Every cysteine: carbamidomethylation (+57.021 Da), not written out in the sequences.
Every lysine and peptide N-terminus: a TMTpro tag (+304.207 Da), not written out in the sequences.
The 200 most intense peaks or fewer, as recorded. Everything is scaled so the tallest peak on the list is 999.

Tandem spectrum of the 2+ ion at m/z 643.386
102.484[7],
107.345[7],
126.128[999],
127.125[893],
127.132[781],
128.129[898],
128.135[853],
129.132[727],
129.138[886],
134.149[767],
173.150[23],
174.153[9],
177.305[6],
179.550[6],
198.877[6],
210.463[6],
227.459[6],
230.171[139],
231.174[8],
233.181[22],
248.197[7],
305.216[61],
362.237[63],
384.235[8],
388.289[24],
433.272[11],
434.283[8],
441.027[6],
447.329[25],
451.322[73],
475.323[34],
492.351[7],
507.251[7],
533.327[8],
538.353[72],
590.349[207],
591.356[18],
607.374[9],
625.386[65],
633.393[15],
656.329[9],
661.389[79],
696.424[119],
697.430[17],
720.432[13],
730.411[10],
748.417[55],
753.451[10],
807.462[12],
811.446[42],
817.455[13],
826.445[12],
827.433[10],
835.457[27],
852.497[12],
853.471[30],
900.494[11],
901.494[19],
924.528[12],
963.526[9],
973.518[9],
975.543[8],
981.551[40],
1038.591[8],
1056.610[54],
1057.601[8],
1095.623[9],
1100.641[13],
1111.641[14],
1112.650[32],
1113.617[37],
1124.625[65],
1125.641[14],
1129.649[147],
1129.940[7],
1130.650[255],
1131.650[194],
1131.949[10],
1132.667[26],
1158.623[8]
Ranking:
1. GLDASSK (confident)
Mods: only the fixed ones; Molecular formula: C43[13C]14H98N10[15N]4O18; Calculated mass: 1284.7535 Da; Matched intensity: 84%; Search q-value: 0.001; Organism: Mus musculus; Precursor neutral mass: 1284.757 Da; Order not shown by the fragments: none
Fragment matches: 126.128: reporter, 127.125: reporter, 127.132: reporter, 128.129: reporter, 128.135: reporter, 129.132: reporter, 129.138: reporter, 134.149: reporter, 305.216: intact tag, 362.237: b1, 447.329: a2, 451.322: y1, 475.323: b2, 538.353: y2, 590.349: b3, 591.356: b3+i, 607.374: y3-18, 625.386: y3, 633.393: a4, 661.389: b4, 696.424: y4, 697.430: y4+i, 730.411: b5-18, 748.417: b5, 811.446: y5, 835.457: b6, 924.528: y6

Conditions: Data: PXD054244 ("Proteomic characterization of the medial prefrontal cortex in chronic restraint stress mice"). This one is from Mus musculus. The sample: material: medial prefrontal cortex. The protease here was trypsin. MS/MS acquired on Orbitrap Fusion Lumos.